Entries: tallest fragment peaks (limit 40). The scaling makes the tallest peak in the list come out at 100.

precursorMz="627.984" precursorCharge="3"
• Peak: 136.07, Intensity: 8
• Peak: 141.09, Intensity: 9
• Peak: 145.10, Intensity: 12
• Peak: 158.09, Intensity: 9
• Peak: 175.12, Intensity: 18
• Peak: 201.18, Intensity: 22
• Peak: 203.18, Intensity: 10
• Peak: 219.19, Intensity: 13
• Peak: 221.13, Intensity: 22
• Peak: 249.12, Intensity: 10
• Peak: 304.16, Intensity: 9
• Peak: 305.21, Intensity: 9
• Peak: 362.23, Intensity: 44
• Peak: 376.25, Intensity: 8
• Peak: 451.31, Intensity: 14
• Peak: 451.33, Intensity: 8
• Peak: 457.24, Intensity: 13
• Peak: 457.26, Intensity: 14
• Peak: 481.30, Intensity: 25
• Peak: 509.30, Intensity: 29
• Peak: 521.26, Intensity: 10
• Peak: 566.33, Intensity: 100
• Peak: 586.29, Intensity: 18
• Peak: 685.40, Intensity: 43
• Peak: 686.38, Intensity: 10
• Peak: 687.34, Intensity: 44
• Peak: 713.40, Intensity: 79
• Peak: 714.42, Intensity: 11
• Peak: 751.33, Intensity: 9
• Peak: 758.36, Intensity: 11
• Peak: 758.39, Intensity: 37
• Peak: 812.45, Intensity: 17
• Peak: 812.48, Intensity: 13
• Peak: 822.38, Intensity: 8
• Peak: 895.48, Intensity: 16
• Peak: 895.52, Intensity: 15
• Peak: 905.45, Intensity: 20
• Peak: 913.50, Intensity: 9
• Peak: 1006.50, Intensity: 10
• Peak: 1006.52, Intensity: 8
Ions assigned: 158.09 is y1-NH3+, 175.12 is y1+, 221.13 is int. TF-CO, 249.12 is int. TF, 304.16 is int. GFV, 362.23 is b1+, 481.30 is a2+, 509.30 is b2+, 521.26 is y4+, 566.33 is b3+, 586.29 is y5-CH4SO+, 685.40 is a4+, 687.34 is y12++, 713.40 is b4+, 751.33 is y6+, 812.45 is b5+, 822.38 is y7+, 895.48 is b6-H2O+, 905.45 is y8-CH4SO+, 913.50 is b6+, 1006.50 is y9-CH4SO+
Sequence: [iTRAQ8plex]-GFGFVTFATEQAM[Oxidation]R, probability 0.99
PTMs: an iTRAQ 8-plex tag on the N-terminus and oxidation on M13
Elemental formula: C78[13C]7H128N21[15N]O24S
Calculated monoisotopic mass: 1880.9398 Da
Matched intensity: 69%
Cleavages seen: 10 of 13
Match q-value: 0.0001
Measured neutral mass: 1880.930 Da
Order not shown by the fragments: T9-E10, Q11-M13

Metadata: The sample derives from Arachis hypogaea. Experimental condition: run type: fraction series; material: shell; extract: high-pH reversed-phase peptide fraction; itraq channels: mixed treatment conditions. Enzyme: trypsin. The instrument was TripleTOF 5600.